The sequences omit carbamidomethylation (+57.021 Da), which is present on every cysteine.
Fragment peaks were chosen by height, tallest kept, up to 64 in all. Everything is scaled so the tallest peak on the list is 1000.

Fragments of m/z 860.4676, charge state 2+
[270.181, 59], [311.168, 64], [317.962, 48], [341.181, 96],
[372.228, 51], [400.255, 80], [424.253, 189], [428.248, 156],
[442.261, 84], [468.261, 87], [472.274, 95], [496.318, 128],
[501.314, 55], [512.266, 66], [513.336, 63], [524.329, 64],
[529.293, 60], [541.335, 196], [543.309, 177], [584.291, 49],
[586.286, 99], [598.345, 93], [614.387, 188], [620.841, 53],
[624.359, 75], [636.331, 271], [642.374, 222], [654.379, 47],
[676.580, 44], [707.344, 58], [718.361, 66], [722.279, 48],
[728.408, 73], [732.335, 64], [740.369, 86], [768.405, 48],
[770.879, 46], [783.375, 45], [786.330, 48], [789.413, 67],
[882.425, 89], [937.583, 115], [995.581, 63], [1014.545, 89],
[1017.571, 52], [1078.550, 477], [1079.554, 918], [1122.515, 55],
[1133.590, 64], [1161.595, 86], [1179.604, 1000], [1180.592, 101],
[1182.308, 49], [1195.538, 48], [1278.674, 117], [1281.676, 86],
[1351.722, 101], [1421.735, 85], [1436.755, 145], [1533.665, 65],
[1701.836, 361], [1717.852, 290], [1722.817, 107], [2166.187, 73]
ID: GIISAVTPVVM(ox)PAFSSK
Est. probability: 0.90
Calculated monoisotopic mass: 1718.9277 Da | Cleavages seen: 7 of 16 | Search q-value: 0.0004 | Residues the ladder does not order: G1-I3, S4-A5, P8-V9, P12-K17
Explained peaks:
  424.25 b5-H2O
  442.26 b5
  513.34 a6
  541.34 b6
  614.39 a7
  636.33 y6
  642.37 b7
  783.38 y7
  882.43 y8
  937.58 b10
  1078.55 y10
  1161.60 y11-H2O
  1179.60 y11
  1278.67 y12
  1436.76 y14

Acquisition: Proteolytic enzyme: trypsin. The data come from timsTOF Pro.